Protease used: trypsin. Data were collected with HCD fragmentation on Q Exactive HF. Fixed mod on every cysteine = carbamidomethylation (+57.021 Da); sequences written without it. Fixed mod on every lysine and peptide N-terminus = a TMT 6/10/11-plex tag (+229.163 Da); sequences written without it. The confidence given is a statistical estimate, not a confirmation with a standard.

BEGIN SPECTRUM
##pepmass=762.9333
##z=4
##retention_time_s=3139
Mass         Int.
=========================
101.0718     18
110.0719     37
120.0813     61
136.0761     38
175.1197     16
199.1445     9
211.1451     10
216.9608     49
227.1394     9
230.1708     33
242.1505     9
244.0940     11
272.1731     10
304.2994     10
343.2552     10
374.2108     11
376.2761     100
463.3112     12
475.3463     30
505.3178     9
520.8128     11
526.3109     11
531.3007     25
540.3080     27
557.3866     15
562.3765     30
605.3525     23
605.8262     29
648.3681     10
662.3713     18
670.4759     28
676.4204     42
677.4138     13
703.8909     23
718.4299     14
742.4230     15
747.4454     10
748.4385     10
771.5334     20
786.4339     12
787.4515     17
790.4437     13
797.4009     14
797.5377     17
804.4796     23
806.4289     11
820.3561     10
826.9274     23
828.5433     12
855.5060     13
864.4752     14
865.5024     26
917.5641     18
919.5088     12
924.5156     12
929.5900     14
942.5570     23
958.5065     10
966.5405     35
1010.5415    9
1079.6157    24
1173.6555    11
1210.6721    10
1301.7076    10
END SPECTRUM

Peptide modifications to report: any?
Yes. Modification entry: deamidation on Q8.

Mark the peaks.
y1 376.2761 | y2 475.3463 | y3 562.3765 | y4 676.4204 | y5 804.4796 | y6 917.5641 | b1 343.2552 | b3 557.3866 | b4 670.4759 | b6 828.5433 | b7 929.5900 | b9 1173.6555 | b10 1301.7076 | y5-NH3 787.4515 | y13-H2O 2+ 865.5024 | Q immonium 101.0718 | Y immonium 136.0761 | tag ion 230.1708

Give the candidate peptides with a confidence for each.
{"IITITGTQ[Deamidated]DQIQNAQYLLQNSVK": "good, 85%", "IITITGTQDQ[Deamidated]IQNAQYLLQNSVK": "speculative, 10%"}
These differ only in where the modification sits.

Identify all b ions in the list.
b1, b3, b4, b6, b7, b9 and b10.

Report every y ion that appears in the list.
y1, y2, y3, y4, y5 and y6.